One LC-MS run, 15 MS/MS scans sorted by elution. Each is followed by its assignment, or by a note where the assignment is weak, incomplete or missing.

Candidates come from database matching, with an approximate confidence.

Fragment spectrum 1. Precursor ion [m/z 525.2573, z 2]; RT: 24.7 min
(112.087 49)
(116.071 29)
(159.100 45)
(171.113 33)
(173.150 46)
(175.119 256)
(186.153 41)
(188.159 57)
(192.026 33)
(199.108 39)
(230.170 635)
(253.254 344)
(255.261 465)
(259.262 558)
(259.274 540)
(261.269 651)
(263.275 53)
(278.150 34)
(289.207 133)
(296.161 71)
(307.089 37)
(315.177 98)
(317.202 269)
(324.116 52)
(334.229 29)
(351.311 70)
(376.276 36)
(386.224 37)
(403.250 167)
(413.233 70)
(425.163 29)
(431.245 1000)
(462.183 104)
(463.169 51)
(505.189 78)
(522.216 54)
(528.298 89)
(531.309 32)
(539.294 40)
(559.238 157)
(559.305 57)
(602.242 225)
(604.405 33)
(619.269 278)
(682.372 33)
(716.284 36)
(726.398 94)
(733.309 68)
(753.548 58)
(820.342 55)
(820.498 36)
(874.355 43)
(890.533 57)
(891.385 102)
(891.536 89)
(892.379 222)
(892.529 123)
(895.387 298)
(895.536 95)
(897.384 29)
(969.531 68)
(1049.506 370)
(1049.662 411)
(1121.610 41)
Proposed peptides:
1) [+229.1629]-SNPPTC[+45.9877]R, probability 90%
Explained peaks:
m/z 112.09: R-NH3 immonium
m/z 175.12: y1+
m/z 230.17: tag ion
m/z 278.15: PPT-H2O internal
m/z 289.21: a1+
m/z 296.16: PPT internal
m/z 307.09: y2-NH3+
m/z 317.20: b1+
m/z 324.12: y2+
m/z 403.25: a2+
m/z 413.23: b2-H2O+
m/z 425.16: y3+
m/z 431.25: b2+
m/z 505.19: y4-NH3+
m/z 522.22: y4+
m/z 528.30: b3+
m/z 602.24: y5-NH3+
m/z 619.27: y5+
m/z 716.28: y6-NH3+
m/z 726.40: b5+
m/z 733.31: y6+
m/z 1049.51: p+

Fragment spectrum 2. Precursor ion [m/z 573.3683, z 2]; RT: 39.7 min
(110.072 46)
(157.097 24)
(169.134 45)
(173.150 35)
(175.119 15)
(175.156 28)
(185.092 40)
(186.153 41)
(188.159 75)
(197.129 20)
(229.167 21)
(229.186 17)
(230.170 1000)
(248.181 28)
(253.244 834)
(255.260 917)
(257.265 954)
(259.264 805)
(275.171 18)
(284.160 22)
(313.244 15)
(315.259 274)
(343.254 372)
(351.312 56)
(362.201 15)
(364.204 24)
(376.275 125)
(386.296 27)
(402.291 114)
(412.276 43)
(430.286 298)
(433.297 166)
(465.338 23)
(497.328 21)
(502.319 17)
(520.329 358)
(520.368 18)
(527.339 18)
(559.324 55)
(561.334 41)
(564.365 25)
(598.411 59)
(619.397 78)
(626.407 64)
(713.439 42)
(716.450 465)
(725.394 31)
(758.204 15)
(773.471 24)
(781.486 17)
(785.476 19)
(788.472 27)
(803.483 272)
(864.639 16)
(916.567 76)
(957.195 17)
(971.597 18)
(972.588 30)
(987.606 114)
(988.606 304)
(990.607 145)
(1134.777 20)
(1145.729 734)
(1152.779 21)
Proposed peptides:
1) (tmt)-LSPVSGK(tmt), probability 99%
Explained peaks:
m/z 230.17: tag ion
m/z 284.16: SPV internal
m/z 315.26: a1+
m/z 343.25: b1+
m/z 376.28: y1+
m/z 402.29: a2+
m/z 412.28: b2-H2O+
m/z 430.29: b2+
m/z 433.30: y2+
m/z 502.32: y3-H2O+
m/z 520.33: y3+
m/z 527.34: b3+
m/z 564.37: p-H2O++
m/z 598.41: a4+
m/z 619.40: y4+
m/z 626.41: b4+
m/z 713.44: b5+
m/z 716.45: y5+
m/z 785.48: y6-H2O+
m/z 803.48: y6+
m/z 1145.73: p+

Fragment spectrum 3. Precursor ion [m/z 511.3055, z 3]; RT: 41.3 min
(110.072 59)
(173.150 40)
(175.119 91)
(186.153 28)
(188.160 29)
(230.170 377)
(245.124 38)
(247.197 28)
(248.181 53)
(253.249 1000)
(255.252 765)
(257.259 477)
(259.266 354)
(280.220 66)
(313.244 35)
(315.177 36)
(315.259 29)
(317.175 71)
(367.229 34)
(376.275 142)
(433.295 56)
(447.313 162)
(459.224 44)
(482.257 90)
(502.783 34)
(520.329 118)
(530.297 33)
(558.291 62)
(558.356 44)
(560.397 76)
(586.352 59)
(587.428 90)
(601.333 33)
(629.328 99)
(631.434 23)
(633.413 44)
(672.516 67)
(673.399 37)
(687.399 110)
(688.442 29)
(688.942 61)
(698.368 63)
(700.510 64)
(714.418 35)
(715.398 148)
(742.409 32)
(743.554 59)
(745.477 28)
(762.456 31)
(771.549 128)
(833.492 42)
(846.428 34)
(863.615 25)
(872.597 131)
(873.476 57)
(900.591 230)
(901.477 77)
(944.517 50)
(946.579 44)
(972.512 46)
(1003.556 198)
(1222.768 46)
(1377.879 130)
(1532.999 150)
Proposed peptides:
1) (tmt)-RAEEWALAK(tmt), probability 90%
Explained peaks:
m/z 230.17: tag ion
m/z 376.28: y1+
m/z 447.31: y2+
m/z 558.36: a3+
m/z 560.40: y3+
m/z 586.35: b3+
m/z 631.43: y4+
m/z 687.40: a4+
m/z 698.37: b4-NH3+
m/z 715.40: b4+
m/z 873.48: a5+
m/z 901.48: b5+
m/z 944.52: a6+
m/z 972.51: b6+
Apparently also in the isolation window: (tmt)-K(tmt)LAEISGK(tmt) [z=3] - y2+ 433.30, y3+ 520.33, y4+ 633.41, b2+ 700.51, y5+ 762.46, b3+ 771.55, y6+ 833.49, b4+ 900.59, y7+ 946.58

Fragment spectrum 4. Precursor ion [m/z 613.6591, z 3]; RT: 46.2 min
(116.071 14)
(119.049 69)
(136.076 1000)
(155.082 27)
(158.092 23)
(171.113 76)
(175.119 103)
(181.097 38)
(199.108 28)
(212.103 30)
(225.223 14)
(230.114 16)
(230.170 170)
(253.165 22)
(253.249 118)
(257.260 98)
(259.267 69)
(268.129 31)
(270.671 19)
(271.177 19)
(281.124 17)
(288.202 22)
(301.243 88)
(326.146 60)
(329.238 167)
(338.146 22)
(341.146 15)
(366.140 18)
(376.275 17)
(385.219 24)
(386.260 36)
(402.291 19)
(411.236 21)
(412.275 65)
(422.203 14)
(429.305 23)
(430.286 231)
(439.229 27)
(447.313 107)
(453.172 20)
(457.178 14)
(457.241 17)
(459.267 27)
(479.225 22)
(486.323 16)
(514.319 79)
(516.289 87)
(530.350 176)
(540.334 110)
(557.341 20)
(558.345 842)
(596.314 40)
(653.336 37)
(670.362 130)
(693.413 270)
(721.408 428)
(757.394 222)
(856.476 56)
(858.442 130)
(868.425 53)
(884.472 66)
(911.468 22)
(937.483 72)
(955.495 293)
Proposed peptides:
1) (tmt)-VTQYYPTSGPGGNLR, probability 99%
Explained peaks:
m/z 136.08: Y immonium
m/z 155.08: GP internal
m/z 158.09: y1-NH3+
m/z 171.11: PT-CO internal
m/z 175.12: y1+
m/z 181.10: PT-H2O internal
m/z 199.11: PT internal
m/z 212.10: GPG internal
m/z 230.11: TQ internal
m/z 230.17: tag ion
m/z 271.18: y2-NH3+
m/z 288.20: y2+
m/z 301.24: a1+
m/z 326.15: PGGN internal
m/z 329.24: b1+
m/z 385.22: y3-NH3+
m/z 402.29: a2+
m/z 412.28: b2-H2O+
m/z 430.29: b2+
m/z 439.23: PGGNL internal
m/z 459.27: y4+
m/z 516.29: y5+
m/z 530.35: a3+
m/z 540.33: b3-H2O+
m/z 558.35: b3+
m/z 596.31: y6-NH3+
m/z 653.34: y7-NH3+
m/z 670.36: y7+
m/z 693.41: a4+
m/z 721.41: b4+
m/z 757.39: y8+
m/z 856.48: a5+
m/z 858.44: y9+
m/z 884.47: b5+
m/z 937.48: y10-H2O+
m/z 955.50: y10+

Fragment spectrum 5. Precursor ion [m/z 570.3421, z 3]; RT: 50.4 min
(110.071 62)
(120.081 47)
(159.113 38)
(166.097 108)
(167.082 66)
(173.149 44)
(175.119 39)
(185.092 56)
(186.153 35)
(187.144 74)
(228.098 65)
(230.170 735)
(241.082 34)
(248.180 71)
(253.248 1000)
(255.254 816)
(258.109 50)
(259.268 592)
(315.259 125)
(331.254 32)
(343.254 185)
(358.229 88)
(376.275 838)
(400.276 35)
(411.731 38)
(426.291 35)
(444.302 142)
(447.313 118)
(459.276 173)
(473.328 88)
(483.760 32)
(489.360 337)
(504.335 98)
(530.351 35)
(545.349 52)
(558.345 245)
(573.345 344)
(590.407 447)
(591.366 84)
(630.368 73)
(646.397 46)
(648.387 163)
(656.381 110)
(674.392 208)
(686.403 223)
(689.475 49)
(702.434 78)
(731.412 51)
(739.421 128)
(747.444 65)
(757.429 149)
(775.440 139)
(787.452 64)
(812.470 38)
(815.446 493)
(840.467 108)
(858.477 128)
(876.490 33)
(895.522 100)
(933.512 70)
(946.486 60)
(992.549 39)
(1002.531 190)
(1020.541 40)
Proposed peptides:
1) (tmt)-ITETTTGSVTLK(tmt), probability 99%
Explained peaks:
m/z 230.17: tag ion
m/z 315.26: a1+
m/z 343.25: b1+
m/z 376.28: y1+
m/z 426.29: b2-H2O+
m/z 444.30: b2+
m/z 459.28: y7-NH3++
m/z 489.36: y2+
m/z 545.35: a3+
m/z 573.35: b3+
m/z 590.41: y3+
m/z 646.40: a4+
m/z 656.38: b4-H2O+
m/z 674.39: b4+
m/z 689.48: y4+
m/z 747.44: a5+
m/z 757.43: b5-H2O+
m/z 775.44: b5+
m/z 858.48: b6-H2O+
m/z 876.49: b6+
m/z 933.51: b7+
m/z 992.55: a8+
m/z 1002.53: b8-H2O+
m/z 1020.54: b8+

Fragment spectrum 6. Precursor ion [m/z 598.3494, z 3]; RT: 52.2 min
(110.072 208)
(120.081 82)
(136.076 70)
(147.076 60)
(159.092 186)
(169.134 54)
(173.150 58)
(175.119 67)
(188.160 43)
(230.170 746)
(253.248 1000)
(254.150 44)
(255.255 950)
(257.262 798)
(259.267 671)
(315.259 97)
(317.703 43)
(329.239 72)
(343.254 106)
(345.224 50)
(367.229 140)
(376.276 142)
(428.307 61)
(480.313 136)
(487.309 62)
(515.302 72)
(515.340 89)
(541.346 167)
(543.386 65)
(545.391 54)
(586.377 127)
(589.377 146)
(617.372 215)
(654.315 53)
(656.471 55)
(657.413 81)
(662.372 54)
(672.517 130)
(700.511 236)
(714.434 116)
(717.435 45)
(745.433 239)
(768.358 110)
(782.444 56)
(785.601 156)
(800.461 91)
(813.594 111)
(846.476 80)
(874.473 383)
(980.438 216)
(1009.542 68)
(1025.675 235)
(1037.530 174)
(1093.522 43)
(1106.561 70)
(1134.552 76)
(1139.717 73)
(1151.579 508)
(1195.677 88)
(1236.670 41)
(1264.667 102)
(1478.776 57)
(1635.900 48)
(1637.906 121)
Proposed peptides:
1) [+229.1629]-LK[+229.1629]LPDNC[+45.9877]EK[+229.1629], probability 90%
Explained peaks:
m/z 230.17: tag ion
m/z 315.26: a1+
m/z 343.25: b1+
m/z 376.28: y1+
m/z 487.31: y2-H2O+
m/z 654.32: y3+
m/z 672.52: a2+
m/z 700.51: b2+
m/z 768.36: y4+
m/z 785.60: a3+
m/z 813.59: b3+
m/z 980.44: y6+
m/z 1025.68: b5+
m/z 1093.52: y7+
m/z 1139.72: b6+

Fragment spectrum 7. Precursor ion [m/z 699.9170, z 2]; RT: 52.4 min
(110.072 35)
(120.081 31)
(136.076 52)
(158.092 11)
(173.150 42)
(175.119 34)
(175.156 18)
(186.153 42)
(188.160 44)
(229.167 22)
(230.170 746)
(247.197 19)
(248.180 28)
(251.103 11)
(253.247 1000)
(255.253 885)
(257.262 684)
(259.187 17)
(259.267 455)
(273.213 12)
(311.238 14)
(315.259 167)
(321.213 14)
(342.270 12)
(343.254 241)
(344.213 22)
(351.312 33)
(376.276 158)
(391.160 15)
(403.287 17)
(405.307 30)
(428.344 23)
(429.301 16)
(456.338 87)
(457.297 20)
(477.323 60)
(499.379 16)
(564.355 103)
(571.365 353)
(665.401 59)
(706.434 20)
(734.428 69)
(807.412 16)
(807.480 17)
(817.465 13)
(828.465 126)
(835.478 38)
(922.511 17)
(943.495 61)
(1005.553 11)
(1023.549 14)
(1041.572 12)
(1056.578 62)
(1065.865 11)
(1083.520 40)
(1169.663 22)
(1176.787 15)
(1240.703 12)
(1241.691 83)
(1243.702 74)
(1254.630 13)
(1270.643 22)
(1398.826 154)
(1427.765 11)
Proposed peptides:
1) (tmt)-LLDYTSTK(tmt), probability 50%
2) (tmt)-LIDYTSTK(tmt), probability 50%
The I/L forms fit the peaks equally well.
Explained peaks, taking the likeliest candidate:
m/z 136.08: Y immonium
m/z 230.17: tag ion
m/z 315.26: a1+
m/z 343.25: b1+
m/z 376.28: y1+
m/z 428.34: a2+
m/z 456.34: b2+
m/z 477.32: y2+
m/z 564.36: y3+
m/z 571.37: b3+
m/z 665.40: y4+
m/z 706.43: a4+
m/z 734.43: b4+
m/z 807.48: a5+
m/z 817.47: b5-H2O+
m/z 828.47: y5+
m/z 835.48: b5+
m/z 922.51: b6+
m/z 943.50: y6+
m/z 1005.55: b7-H2O+
m/z 1023.55: b7+
m/z 1056.58: y7+
m/z 1398.83: p+

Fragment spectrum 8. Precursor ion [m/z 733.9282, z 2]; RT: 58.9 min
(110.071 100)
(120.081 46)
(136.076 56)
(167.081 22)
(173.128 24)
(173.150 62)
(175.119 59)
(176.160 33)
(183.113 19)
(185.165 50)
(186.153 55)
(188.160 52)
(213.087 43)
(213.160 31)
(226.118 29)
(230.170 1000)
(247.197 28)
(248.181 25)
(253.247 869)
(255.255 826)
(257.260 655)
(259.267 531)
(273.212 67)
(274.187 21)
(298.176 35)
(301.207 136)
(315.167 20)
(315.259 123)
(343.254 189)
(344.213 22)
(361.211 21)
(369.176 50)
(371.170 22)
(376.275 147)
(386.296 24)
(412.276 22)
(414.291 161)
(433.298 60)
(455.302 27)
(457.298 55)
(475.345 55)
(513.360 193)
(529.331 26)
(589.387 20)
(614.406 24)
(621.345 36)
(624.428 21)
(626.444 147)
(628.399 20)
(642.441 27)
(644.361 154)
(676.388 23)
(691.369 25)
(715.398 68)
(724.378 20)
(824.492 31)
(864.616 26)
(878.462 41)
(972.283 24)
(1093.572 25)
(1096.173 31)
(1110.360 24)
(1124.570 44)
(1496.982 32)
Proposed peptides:
1) (tmt)-IWDAYNVK(tmt), probability 90%
Explained peaks:
m/z 136.08: Y immonium
m/z 230.17: tag ion
m/z 315.26: a1+
m/z 343.25: b1+
m/z 376.28: y1+
m/z 475.35: y2+
m/z 529.33: b2+
m/z 589.39: y3+
m/z 644.36: b3+
m/z 715.40: b4+
m/z 878.46: b5+

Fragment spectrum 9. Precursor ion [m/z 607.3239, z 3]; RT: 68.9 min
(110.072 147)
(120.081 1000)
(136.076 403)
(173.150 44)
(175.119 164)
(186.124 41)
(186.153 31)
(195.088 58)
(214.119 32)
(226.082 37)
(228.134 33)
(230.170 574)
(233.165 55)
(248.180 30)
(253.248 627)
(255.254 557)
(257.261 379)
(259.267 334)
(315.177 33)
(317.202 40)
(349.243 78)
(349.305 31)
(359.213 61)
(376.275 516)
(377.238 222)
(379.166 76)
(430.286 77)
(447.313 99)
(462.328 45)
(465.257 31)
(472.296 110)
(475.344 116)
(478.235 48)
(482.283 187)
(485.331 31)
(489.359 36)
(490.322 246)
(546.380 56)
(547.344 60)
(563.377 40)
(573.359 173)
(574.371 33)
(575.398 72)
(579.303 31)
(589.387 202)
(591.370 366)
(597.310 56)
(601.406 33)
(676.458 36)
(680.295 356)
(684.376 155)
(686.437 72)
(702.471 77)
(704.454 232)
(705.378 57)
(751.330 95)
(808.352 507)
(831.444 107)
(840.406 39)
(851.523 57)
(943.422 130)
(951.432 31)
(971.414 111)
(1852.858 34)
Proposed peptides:
1) [+229.1629]-C[+45.9877]VSDAGYFINVK[+229.1629], probability 90%
Explained peaks:
m/z 120.08: F immonium
m/z 136.08: Y immonium
m/z 230.17: tag ion
m/z 376.28: y1+
m/z 379.17: b1+
m/z 475.34: y2+
m/z 478.24: b2+
m/z 589.39: y3+
m/z 680.30: b4+
m/z 702.47: y4+
m/z 751.33: b5+
m/z 808.35: b6+
m/z 943.42: a7+
m/z 971.41: b7+

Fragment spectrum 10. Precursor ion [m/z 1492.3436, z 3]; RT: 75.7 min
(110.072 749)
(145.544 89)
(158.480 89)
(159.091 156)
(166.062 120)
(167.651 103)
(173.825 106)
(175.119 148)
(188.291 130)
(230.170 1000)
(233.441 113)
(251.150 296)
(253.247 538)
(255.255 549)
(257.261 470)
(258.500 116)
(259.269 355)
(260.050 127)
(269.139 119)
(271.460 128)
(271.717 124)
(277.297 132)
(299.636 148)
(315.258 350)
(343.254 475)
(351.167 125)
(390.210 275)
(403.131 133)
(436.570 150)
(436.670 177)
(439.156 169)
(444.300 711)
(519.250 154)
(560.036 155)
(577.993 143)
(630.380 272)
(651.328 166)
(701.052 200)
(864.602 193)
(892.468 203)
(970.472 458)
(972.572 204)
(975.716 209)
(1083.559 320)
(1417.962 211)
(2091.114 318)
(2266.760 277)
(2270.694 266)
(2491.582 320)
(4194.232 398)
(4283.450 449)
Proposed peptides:
1) [+229.1629]-LTWSNEDGTGTM[+15.9949]DIHEGDVC[+45.9877]SLGEGSVFYIHSNLESQR, probability 60%
2) other, probability 40%
Explained peaks:
m/z 110.07: H immonium
m/z 159.09: W immonium
m/z 175.12: y1+
m/z 230.17: tag ion
m/z 315.26: a1+
m/z 343.25: b1+
m/z 390.21: y3+
m/z 439.16: HEGD internal
m/z 444.30: b2+
m/z 519.25: y4+
m/z 630.38: b3+
m/z 970.47: y8+
m/z 1083.56: y9+

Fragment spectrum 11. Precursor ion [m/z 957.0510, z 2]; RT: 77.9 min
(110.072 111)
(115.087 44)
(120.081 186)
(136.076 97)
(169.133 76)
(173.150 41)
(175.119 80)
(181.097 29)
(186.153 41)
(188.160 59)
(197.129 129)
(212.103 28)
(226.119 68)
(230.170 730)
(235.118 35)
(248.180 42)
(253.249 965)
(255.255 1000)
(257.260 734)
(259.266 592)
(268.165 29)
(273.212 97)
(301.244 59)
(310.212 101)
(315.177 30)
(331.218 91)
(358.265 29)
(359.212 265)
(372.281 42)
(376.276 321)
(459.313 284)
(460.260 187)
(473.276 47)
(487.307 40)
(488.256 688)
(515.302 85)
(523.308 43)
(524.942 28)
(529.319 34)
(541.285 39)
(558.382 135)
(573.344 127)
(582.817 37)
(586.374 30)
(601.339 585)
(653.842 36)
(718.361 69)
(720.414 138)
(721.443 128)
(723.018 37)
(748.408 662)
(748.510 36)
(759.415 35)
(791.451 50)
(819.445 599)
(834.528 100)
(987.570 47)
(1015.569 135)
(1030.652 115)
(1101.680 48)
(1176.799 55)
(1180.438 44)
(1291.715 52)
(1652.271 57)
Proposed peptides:
1) (tmt)-EELFAPVLYVM(ox)K(tmt), probability 99%
Explained peaks:
m/z 120.08: F immonium
m/z 136.08: Y immonium
m/z 230.17: tag ion
m/z 268.17: APV internal
m/z 310.21: PVL internal
m/z 331.22: a1+
m/z 358.27: y1-H2O+
m/z 359.21: b1+
m/z 376.28: y1+
m/z 459.31: y2-CH4SO+
m/z 460.26: a2+
m/z 473.28: PVLY internal
m/z 488.26: b2+
m/z 523.31: y2+
m/z 558.38: y3-CH4SO+
m/z 573.34: a3+
m/z 601.34: b3+
m/z 720.41: a4+
m/z 721.44: y4-CH4SO+
m/z 748.41: b4+
m/z 791.45: a5+
m/z 819.45: b5+
m/z 834.53: y5-CH4SO+
m/z 987.57: a7+
m/z 1015.57: b7+
m/z 1030.65: y7-CH4SO+
m/z 1101.68: y8-CH4SO+
m/z 1291.72: b9+

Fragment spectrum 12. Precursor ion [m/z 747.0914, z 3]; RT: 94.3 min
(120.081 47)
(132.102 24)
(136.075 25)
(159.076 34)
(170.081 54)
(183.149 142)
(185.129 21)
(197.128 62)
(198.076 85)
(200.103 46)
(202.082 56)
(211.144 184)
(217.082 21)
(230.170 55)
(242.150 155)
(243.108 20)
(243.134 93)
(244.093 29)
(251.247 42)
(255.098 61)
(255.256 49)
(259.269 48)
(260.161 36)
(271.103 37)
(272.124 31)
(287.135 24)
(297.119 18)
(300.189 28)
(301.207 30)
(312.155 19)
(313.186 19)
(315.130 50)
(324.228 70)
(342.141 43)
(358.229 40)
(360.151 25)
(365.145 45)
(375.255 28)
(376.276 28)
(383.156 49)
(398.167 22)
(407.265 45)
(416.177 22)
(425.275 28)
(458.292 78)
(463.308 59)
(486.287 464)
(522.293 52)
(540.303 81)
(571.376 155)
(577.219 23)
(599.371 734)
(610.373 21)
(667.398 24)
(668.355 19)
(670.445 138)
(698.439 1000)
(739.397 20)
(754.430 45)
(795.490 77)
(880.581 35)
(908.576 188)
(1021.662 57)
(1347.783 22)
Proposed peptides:
1) (tmt)-AGQLVPLLTDAGAIASNSAQL, probability 99%
Explained peaks:
m/z 132.10: y1+
m/z 159.08: AS internal
m/z 183.15: PL-CO internal
m/z 185.13: AI internal
m/z 197.13: VP internal
m/z 200.10: AQ internal
m/z 202.08: SN internal
m/z 211.14: PL internal
m/z 217.08: TD internal
m/z 230.17: tag ion
m/z 242.15: y2-H2O+
m/z 243.13: y2-NH3+
m/z 244.09: DAG internal
m/z 260.16: y2+
m/z 287.14: SAQ internal
m/z 301.21: b1+
m/z 313.19: y3-H2O+
m/z 315.13: DAGA internal
m/z 324.23: PLL internal
m/z 358.23: b2+
m/z 360.15: ASNS internal
m/z 425.28: PLLT internal
m/z 458.29: a3+
m/z 486.29: b3+
m/z 540.30: PLLTD internal
m/z 571.38: a4+
m/z 599.37: b4+
m/z 670.45: a5+
m/z 698.44: b5+
m/z 795.49: b6+
m/z 880.58: a7+
m/z 908.58: b7+
m/z 1021.66: b8+
m/z 1347.78: b12-H2O+

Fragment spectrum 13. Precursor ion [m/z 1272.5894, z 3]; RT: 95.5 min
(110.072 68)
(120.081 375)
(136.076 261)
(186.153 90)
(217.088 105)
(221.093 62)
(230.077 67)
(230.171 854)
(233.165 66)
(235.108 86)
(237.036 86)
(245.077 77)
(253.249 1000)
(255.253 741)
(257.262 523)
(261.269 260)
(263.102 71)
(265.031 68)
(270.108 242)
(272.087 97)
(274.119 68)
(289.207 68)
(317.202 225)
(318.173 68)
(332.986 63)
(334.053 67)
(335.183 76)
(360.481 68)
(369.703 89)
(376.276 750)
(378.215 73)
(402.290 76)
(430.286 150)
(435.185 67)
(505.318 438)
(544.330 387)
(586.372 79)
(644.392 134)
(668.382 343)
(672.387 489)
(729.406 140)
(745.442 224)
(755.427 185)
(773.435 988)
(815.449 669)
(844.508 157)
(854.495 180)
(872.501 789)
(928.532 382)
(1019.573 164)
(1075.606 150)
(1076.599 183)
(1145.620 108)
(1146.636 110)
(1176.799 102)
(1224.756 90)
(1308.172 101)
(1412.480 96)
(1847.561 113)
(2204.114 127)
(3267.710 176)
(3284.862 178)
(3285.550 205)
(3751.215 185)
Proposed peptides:
1) [+229.1629]-SLNQTVFGSYGVDC[+45.9877]SFDTDNDEAFIFYEK[+229.1629], probability 90%
Explained peaks:
m/z 120.08: F immonium
m/z 136.08: Y immonium
m/z 221.09: YG internal
m/z 230.08: DN internal
m/z 230.17: tag ion
m/z 235.11: SF internal
m/z 237.04: C[+45.9877]S internal
m/z 245.08: DE internal
m/z 263.10: FD internal
m/z 265.03: DC[+45.9877] internal
m/z 289.21: a1+
m/z 317.20: b1+
m/z 376.28: y1+
m/z 402.29: a2+
m/z 430.29: b2+
m/z 435.19: YGVD internal
m/z 505.32: y2+
m/z 544.33: b3+
m/z 644.39: a4+
m/z 668.38: y3+
m/z 672.39: b4+
m/z 745.44: a5+
m/z 755.43: b5-H2O+
m/z 773.44: b5+
m/z 815.45: y4+
m/z 844.51: a6+
m/z 854.50: b6-H2O+
m/z 872.50: b6+
m/z 928.53: y5+
m/z 1019.57: b7+
m/z 1075.61: y6+
m/z 1076.60: b8+
m/z 1145.62: b9-H2O+
m/z 1146.64: y7+

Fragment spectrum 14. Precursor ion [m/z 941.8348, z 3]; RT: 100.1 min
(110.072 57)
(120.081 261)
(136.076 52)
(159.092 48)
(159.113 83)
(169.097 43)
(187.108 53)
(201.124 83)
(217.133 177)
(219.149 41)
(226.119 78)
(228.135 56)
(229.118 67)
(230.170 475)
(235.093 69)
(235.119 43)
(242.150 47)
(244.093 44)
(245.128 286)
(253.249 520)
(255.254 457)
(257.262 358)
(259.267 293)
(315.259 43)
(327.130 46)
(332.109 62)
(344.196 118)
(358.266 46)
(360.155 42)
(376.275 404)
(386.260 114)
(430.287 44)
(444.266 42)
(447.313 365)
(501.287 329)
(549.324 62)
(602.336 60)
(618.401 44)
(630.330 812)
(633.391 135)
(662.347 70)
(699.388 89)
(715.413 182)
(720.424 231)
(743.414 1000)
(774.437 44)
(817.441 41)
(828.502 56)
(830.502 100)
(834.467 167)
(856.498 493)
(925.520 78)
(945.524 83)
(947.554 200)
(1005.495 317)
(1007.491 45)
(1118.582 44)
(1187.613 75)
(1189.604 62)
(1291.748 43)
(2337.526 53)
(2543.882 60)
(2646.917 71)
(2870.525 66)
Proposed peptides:
1) [+229.1629]-GVDEIIC[+45.9877]ISVNDPFVLNSWAK[+229.1629], probability 90%
Explained peaks:
m/z 120.08: F immonium
m/z 159.09: W immonium
m/z 159.11: SV-CO internal
m/z 169.10: SV-H2O internal
m/z 187.11: SV internal
m/z 201.12: IS internal
m/z 217.13: PF-CO internal
m/z 228.14: LN internal
m/z 230.17: tag ion
m/z 245.13: PF internal
m/z 327.13: NDP internal
m/z 344.20: PFV internal
m/z 358.27: a2+
m/z 360.16: DPF internal
m/z 376.28: y1+
m/z 386.26: b2+
m/z 430.29: y2-NH3+
m/z 447.31: y2+
m/z 501.29: b3+
m/z 602.34: a4+
m/z 630.33: b4+
m/z 633.39: y3+
m/z 720.42: y4+
m/z 743.41: b5+
m/z 817.44: y5-NH3+
m/z 828.50: a6+
m/z 834.47: y5+
m/z 856.50: b6+
m/z 947.55: y6+
m/z 1005.50: b7+
m/z 1118.58: b8+

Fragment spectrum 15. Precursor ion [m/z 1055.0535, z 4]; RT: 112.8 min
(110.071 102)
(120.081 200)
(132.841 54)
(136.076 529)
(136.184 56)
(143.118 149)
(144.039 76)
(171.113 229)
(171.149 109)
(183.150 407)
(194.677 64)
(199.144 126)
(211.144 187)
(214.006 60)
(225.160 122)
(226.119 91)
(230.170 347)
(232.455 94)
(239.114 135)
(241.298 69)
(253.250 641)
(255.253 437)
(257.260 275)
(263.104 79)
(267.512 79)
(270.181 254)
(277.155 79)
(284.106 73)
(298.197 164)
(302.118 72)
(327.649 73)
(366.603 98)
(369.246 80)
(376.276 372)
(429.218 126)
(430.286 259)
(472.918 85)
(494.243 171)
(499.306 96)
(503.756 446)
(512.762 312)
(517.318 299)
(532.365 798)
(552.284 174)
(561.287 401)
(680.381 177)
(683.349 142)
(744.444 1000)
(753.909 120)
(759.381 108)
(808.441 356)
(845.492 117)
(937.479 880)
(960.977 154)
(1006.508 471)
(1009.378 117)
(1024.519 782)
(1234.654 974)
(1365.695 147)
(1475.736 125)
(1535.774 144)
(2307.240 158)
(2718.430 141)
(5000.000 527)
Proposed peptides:
1) (tmt)-TVSYQESPIMSTYLVAVVVGLFDYVEDHTPDGVK(tmt), probability 90%
Explained peaks:
m/z 110.07: H immonium
m/z 120.08: F immonium
m/z 136.08: Y immonium
m/z 143.12: VA-CO internal
m/z 171.11: VA internal
m/z 171.15: VV-CO internal
m/z 183.15: PI-CO internal
m/z 199.14: VV internal
m/z 211.14: PI internal
m/z 230.17: tag ion
m/z 239.11: HT internal
m/z 263.10: FD internal
m/z 270.18: VAV internal
m/z 277.16: YL internal
m/z 376.28: y1+
m/z 429.22: SPIM internal
m/z 430.29: b2+
m/z 499.31: b3-H2O+
m/z 517.32: b3+
m/z 532.37: y3+
m/z 680.38: b4+
m/z 744.44: y5+
m/z 808.44: b5+
m/z 845.49: y6+
m/z 937.48: b6+
m/z 960.98: y15++
m/z 1006.51: b7-H2O+
m/z 1024.52: b7+
m/z 1234.65: b9+
m/z 1365.70: b10+
m/z 1535.77: b12-H2O+

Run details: Sample species: Lathyrus oleraceus subsp. oleraceus. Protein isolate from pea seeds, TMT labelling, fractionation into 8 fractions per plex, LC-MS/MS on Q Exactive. Recorded for this sample: material: seed protein isolate. Protease used: trypsin. Instrument of acquisition: Q Exactive.